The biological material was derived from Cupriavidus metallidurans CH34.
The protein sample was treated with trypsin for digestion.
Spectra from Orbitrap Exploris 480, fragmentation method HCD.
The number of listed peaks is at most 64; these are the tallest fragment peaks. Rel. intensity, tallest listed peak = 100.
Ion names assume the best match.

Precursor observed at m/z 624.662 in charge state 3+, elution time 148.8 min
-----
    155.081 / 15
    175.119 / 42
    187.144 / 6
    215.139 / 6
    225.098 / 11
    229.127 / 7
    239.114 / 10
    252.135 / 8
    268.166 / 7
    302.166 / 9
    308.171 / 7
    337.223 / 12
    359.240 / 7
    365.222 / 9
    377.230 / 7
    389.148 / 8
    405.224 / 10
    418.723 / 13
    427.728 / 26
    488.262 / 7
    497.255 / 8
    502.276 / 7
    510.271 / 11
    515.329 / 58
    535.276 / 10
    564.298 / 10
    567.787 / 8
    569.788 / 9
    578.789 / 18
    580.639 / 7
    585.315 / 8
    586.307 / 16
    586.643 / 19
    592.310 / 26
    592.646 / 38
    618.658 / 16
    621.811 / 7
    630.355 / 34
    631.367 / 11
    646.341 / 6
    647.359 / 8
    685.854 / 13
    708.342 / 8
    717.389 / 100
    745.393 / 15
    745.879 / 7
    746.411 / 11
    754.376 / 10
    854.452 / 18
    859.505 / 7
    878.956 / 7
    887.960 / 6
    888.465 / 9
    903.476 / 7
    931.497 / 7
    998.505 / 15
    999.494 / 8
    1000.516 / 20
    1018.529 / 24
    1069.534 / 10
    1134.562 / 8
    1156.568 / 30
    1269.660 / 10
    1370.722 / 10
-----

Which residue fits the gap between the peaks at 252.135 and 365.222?
For a gap of 113.087, the match is leucine or isoleucine (L/I), with residue mass 113.084.

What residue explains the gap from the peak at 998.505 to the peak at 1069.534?
The gap comes to 71.029. The residue that fits is alanine (A), residue mass 71.037.

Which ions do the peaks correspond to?
| m/z | ion |
|---|---|
| 175.119 | y1 +R |
| 359.240 | y3 +IA |
| 515.329 | y5 +GV |
| 630.355 | y6 +D |
| 717.389 | y7 +S |
| 854.452 | y8 +H |
| 427.728 | y8++ |
| 998.505 | y10 +GS |
| 1069.534 | y11 +A |
| 535.276 | y11++ |
| 1156.568 | y12 +S |
| 578.789 | y12++ |
| 1269.660 | y13 +I |
| 685.854 | y14++ +T |
| 754.376 | y15++ +H |
| 887.960 | y18++ +PGL |
| 592.310 | y18+++ |
| 252.135 | b3 +PPG |
| 365.222 | b4 +L |
| 502.276 | b5 +H |
| 302.166 | b6++ +T |
| 931.497 | b10 |
| 1018.529 | b11 +S |
| 621.811 | b13++ +HS |
| 229.127 | y2-NH3 |
| 418.723 | y8-H2O++ |
| 569.788 | y12-H2O++ |
| 745.879 | y15-NH3++ |
| 878.956 | y18-H2O++ |
| 585.315 | b6-H2O |
| 1000.516 | b11-H2O |
| 337.223 | a4 |
| 618.658 | prec-H2O+++ |
| 155.081 | int PG |
| 187.144 | int TI-CO |
| 215.139 | int TI |
| 225.098 | int SH |
| 239.114 | int HT |
| 268.166 | int PGL |
| 308.171 | int GLH |
| 405.224 | int PGLH |
| 592.646 | y18+++ isotope |
| 888.465 | y18++ isotope |

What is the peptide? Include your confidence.
PPGLHTISAGSHSDGVIAR
Assignment confidence: confident